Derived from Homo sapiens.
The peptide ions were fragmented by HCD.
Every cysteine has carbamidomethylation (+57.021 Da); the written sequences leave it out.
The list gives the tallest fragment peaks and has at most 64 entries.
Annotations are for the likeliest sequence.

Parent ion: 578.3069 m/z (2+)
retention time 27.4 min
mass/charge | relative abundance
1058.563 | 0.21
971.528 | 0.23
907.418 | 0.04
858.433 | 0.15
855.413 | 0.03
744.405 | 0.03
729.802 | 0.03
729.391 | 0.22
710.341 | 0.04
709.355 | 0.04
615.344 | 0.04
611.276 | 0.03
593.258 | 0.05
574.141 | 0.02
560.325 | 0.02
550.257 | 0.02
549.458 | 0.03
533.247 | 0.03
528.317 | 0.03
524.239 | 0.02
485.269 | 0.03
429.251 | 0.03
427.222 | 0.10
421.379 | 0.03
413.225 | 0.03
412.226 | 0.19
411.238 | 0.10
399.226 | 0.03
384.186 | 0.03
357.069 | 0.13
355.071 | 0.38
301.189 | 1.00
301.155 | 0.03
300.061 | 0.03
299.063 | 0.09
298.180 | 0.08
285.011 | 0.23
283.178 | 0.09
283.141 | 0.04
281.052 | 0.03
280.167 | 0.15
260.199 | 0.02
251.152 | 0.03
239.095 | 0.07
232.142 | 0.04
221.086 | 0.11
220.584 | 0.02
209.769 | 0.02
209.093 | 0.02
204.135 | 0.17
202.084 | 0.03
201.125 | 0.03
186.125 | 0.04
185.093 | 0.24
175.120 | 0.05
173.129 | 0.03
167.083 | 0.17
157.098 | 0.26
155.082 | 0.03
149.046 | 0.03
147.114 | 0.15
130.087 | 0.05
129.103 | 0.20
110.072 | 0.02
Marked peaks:
y1: 147.114
y2: 204.135
y3: 301.189
y4: 429.251
y5: 528.317
y6: 615.344
y7: 729.391
y8: 858.433
y9: 971.528
y10: 1058.563
b2: 185.093
b3: 298.180
b4: 427.222
b8: 855.413
y1-H2O: 129.103
y1-NH3: 130.087
y2-H2O: 186.125
y3-H2O: 283.178
y4-H2O: 411.238
y4-NH3: 412.226
b2-H2O: 167.083
b3-H2O: 280.167
b5-NH3: 524.239
b6-NH3: 611.276
b7-H2O: 709.355
b7-NH3: 710.341
a2: 157.098
a4: 399.226
internal PG: 155.082
internal SL-CO: 173.129
internal SL: 201.125
internal NS: 202.084
internal QPG: 283.141
internal NSV: 301.155
Match: PSLENSVQPGK
Est. probability: 99%
Could also be: none
PTMs: none | Mass error: +5.3 ppm | Intensity explained: 72% | Protein match: Glutathione hydrolase 7 (GGT7, Q9UJ14) | Species: Homo sapiens | Precursor neutral mass: 1154.599 Da